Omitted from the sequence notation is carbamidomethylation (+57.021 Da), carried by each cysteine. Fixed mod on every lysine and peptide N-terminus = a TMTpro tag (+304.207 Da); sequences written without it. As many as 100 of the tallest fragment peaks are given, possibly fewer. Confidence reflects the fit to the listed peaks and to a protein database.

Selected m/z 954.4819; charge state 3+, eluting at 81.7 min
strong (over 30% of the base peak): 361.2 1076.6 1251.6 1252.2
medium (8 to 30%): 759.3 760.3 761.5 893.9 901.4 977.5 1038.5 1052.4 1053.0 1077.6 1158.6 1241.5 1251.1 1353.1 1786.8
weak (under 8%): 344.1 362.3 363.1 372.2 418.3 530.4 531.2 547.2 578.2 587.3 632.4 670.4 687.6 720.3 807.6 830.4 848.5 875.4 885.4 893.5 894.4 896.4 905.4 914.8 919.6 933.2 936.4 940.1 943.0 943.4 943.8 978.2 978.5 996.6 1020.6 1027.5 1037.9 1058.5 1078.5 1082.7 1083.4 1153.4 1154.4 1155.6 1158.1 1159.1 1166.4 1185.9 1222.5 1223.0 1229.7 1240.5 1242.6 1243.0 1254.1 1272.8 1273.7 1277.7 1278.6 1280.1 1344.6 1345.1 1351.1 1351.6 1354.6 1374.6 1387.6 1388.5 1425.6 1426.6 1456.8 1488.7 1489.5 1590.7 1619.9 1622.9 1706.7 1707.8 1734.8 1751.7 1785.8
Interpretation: LITESEVPVTTFSAEGHPDADWR
Assignment confidence: very strong, 99%
Lower-ranked matches: nothing close
PTMs: only the fixed ones | Elemental formula: C121[13C]7H194N30[15N]2O42 | Calculated mass: 2860.4204 Da | Mass error: +1.2 ppm | Explained intensity: 49% | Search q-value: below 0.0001 | Protein match: UDP-N-acetylmuramoyl-L-alanyl-D-glutamate--2,6-diaminopimelate ligase (murE, A0A291Q6H7) | Position in protein: 256-278 | Protein's organism: Streptomyces formicae | Observed mass: 2860.424 Da
What each peak is: y2 361.2, y2 isotope 362.3, b1 418.3, y4 547.2, b3 632.4, y6 759.3, y6 isotope 760.3, b5 848.5, y16++ 893.5, y7 896.4, y8-NH3 936.4, b6 977.5, b17++ 1052.4, b7 1076.6, b7 isotope 1077.6, y10 1153.4, b19++ 1158.6, y11 1240.5, b21++ 1251.6, b9 1272.8, b9 isotope 1273.7, y12 1387.6, y12 isotope 1388.5, b11-H2O 1456.8, y13 1488.7, y16 1785.8

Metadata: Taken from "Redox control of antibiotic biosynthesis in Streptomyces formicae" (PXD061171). The analysed material came from Streptomyces formicae. Sample details: material: whole-cell biomass; medium: SFM agar; time: 5 days growth. The proteins had been digested by trypsin. Which instrument and fragmentation? Orbitrap Eclipse and CID. Fragments were measured at unit resolution, so match them within 0.5 m/z.